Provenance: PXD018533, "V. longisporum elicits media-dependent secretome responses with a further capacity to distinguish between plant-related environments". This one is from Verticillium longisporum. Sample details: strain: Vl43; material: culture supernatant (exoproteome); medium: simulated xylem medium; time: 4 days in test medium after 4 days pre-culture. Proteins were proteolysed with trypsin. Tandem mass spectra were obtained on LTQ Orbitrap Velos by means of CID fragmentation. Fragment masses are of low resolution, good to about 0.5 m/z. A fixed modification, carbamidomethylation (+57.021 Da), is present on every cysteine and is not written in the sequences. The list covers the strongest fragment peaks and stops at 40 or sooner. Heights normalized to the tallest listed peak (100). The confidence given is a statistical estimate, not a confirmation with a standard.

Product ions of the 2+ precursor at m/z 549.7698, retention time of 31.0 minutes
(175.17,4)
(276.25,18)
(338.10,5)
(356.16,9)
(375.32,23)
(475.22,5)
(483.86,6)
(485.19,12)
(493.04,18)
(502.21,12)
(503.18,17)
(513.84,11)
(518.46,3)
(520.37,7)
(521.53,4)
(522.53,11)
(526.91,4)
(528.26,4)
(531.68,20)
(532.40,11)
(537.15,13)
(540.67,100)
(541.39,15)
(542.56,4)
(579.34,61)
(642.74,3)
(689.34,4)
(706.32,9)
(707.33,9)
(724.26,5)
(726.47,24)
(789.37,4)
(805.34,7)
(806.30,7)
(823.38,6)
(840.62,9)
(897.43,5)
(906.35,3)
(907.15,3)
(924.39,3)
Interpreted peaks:
175.17  y_1
276.25  y_2
375.32  y_3
522.53  y_4
579.34  y_5
726.47  y_6
840.62  y_7
897.43  y_8
493.04  y_9++
520.37  b_6
724.26  b_8
823.38  b_9
924.39  b_10
356.16  b_5-NH3
502.21  b_6-H2O
503.18  b_6-NH3
706.32  b_8-H2O
707.33  b_8-NH3
805.34  b_9-H2O
906.35  b_10-H2O
540.67  prec-H2O++
Putative IDs: {"GGSGNFGFVTR": "99%"}
PTMs: none
Calculated monoisotopic mass: 1097.5254 Da
Backbone bonds with an ion: 9 of 10
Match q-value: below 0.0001
Precursor neutral mass: 1097.525 Da
Residues the ladder does not order: none